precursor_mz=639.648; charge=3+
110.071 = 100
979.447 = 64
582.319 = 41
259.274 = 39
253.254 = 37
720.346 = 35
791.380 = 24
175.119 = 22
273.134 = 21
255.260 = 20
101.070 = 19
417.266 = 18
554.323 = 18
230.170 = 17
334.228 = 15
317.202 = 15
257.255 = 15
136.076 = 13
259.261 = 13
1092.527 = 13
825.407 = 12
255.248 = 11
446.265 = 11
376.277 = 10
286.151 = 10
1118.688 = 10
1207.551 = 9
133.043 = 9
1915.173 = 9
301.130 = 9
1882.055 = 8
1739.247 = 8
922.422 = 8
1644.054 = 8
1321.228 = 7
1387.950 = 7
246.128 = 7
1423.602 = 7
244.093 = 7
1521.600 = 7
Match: (tmt)-SQHQDLGMAGSC(cam)LQR, very strong, 99%
PTMs: a TMT 6/10/11-plex tag on the N-terminus and carbamidomethylation on C12 | Elemental formula: C74[13C]4H130N25[15N]O26S2 | Monoisotopic mass: 1915.9196 Da | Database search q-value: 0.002 | Source protein: Collagen, type IV, alpha (MGAL_10B042321, A0A8B6CLB1)
Fragment annotation:
- y(1), 175.119
- y(6), 720.346
- y(7), 791.380
- y(8), 922.422
- y(9), 979.447
- y(10), 1092.527
- y(11), 1207.551
- b(1), 317.202
- b(3), 582.319
- b(5), 825.407
- y(2)-17, 286.151
- a(2), 417.266
- a(3), 554.323
- internal-QD, 244.093
- immonium Q, 101.070
- immonium H, 110.071
- immonium C(cam), 133.043
- cleaved tag, 230.170

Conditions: Sample origin: Mytilus galloprovincialis. The enzyme used for digestion was trypsin. The experiment used LTQ Orbitrap Elite as its mass spectrometer.